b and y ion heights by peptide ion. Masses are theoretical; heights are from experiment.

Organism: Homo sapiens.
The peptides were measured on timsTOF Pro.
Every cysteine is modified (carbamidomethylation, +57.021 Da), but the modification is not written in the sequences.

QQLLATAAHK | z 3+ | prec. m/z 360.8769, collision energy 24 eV
711.415 ... 17 "y7+"
598.331 ... 100 "y6+"
527.294 ... 53 "y5+"
483.293 ... 39 "b4+"
426.246 ... 31 "y4+"
370.208 ... 47 "b3+"
355.209 ... 72 "y3+"
284.172 ... 54 "y2+"
257.124 ... 56 "b2+"

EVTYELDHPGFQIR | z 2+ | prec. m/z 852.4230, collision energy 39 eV
1211.617 ... 54 "y10+"
1084.495 ... 64 "b9+"
1082.574 ... 13 "y9+"
987.442 ... 58 "b8+"
969.490 ... 30 "y8+"
854.463 ... 15 "y7+"
850.383 ... 58 "b7+"
735.356 ... 13 "b6+"
717.404 ... 100 "y6+"
622.272 ... 35 "b5+"
620.352 ... 40 "y5+"
563.330 ... 27 "y4+"
493.229 ... 87 "b4+"
416.262 ... 73 "y3+"

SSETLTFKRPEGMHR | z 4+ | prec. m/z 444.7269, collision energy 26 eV
766.362 ... 23 "b7+"
736.893 ... 43 "y12++"
726.335 ... 41 "y6+"
686.369 ... 39 "y11++"
629.827 ... 32 "y10++"
579.303 ... 100 "y9++"
574.309 ... 38 "b10++"
505.769 ... 43 "y8++"
500.240 ... 38 "y4+"
312.178 ... 34 "y2+"

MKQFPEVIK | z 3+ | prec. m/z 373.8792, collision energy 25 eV
860.488 ... 24 "y7+"
860.433 ... 4 "b7+"
761.365 ... 23 "b6+"
732.429 ... 33 "y6+"
585.361 ... 47 "y5+"
535.270 ... 33 "b4+"
488.308 ... 100 "y4+"
487.262 ... 36 "b8++"
388.201 ... 57 "b3+"
359.265 ... 23 "y3+"
293.184 ... 32 "y5++"
260.197 ... 25 "y2+"
260.143 ... 87 "b2+"

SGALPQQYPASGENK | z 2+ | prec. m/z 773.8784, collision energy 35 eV
1218.575 ... 27 "y11+"
1013.505 ... 7 "b10+"
993.464 ... 23 "y9+"
865.405 ... 24 "y8+"
845.415 ... 35 "b8+"
702.342 ... 63 "y7+"
682.352 ... 40 "b7+"
329.182 ... 49 "b4+"
261.156 ... 87 "y2+"
216.098 ... 100 "b3+"

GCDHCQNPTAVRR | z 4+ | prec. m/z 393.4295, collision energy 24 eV
699.426 ... 81 "y6+"
630.176 ... 50 "b5+"
602.373 ... 22 "y5+"
551.283 ... 66 "y9++"
501.326 ... 38 "y4+"
430.288 ... 7 "y3+"
407.238 ... 62 "y7++"
350.217 ... 100 "y6++"

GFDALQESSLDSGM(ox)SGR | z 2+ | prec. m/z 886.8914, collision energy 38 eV
1382.622 ... 49 "y13+"
1269.538 ... 15 "y12+"
1163.521 ... 21 "b11+"
1141.479 ... 23 "y11+"
1012.436 ... 16 "y10+"
925.404 ... 71 "y9+"
848.378 ... 35 "b8+"
838.372 ... 73 "y8+"
761.346 ... 39 "b7+"
725.288 ... 61 "y7+"
632.304 ... 100 "b6+"
610.261 ... 70 "y6+"
523.229 ... 45 "y5+"
504.245 ... 39 "b5+"
466.208 ... 59 "y4+"
391.161 ... 40 "b4+"
320.124 ... 65 "b3+"
319.172 ... 53 "y3+"

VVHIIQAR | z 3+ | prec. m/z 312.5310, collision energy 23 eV
737.442 ... 49 "y6+"
600.383 ... 56 "y5+"
487.299 ... 100 "y4+"
449.287 ... 52 "b4+"
418.759 ... 62 "y7++"
374.215 ... 72 "y3+"
369.224 ... 69 "y6++"
336.203 ... 30 "b3+"

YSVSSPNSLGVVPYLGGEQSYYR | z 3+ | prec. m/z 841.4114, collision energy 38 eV
1332.622 ... 47 "y11+"
1190.605 ... 63 "b12+"
1091.537 ... 41 "b11+"
1072.506 ... 46 "y9+"
959.422 ... 34 "y8+"
935.447 ... 57 "b9+"
902.400 ... 29 "y7+"
845.379 ... 39 "y6+"
735.331 ... 16 "b7+"
716.349 ... 78 "y12++"
666.815 ... 68 "y11++"
588.278 ... 78 "y4+"
536.757 ... 100 "y9++"
451.704 ... 87 "y7++"